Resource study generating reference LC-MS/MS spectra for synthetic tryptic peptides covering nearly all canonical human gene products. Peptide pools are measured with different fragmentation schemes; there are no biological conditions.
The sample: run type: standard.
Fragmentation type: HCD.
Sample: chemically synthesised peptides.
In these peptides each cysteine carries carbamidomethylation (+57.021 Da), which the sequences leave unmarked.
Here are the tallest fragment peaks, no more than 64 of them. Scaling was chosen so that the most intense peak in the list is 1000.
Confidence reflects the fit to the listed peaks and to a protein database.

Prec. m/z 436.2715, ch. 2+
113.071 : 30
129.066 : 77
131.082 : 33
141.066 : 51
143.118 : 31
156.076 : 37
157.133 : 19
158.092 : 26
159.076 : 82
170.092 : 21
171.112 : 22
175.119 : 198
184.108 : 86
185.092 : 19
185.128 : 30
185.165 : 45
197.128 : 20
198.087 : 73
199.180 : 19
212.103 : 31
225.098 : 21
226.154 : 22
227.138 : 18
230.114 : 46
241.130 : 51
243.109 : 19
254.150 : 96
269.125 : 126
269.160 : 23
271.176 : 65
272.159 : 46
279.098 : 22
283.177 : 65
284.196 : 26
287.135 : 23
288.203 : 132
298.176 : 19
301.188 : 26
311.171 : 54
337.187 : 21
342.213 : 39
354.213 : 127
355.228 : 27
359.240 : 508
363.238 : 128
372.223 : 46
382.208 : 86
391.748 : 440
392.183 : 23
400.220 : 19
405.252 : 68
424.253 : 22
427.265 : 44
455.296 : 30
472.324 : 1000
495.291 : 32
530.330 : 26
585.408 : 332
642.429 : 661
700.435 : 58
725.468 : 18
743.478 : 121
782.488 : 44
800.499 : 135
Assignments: 175.119: y1, 288.203: y2, 359.240: y3, 472.324: y4, 585.408: y5, 642.429: y6, 743.478: y7, 800.499: y8, 129.066: b2, 230.114: b3, 287.135: b4, 400.220: b5, 158.092: y1-17, 271.176: y2-17, 342.213: y3-17, 455.296: y4-17, 725.468: y7-18, 363.238: y7-18^2, 782.488: y8-18, 391.748: y8-18^2, 212.103: b3-18, 269.125: b4-18, 382.208: b5-18, 495.291: b6-18, 372.223: a5, 427.265: parent-18^2, 131.082: int(GT-28), 141.066: int(GT-18), 143.118: int(GL-28), 157.133: int(LA-28), 159.076: int(GT), 171.112: int(GL), 185.128: int(LA), 254.150: int(TGL-18), 272.159: int(TGL), 284.196: int(GLL)
Sequence: AGTGLLALR, 99%
PTMs: none
Molecular formula: C38H70N12O11
Order not shown by the fragments: none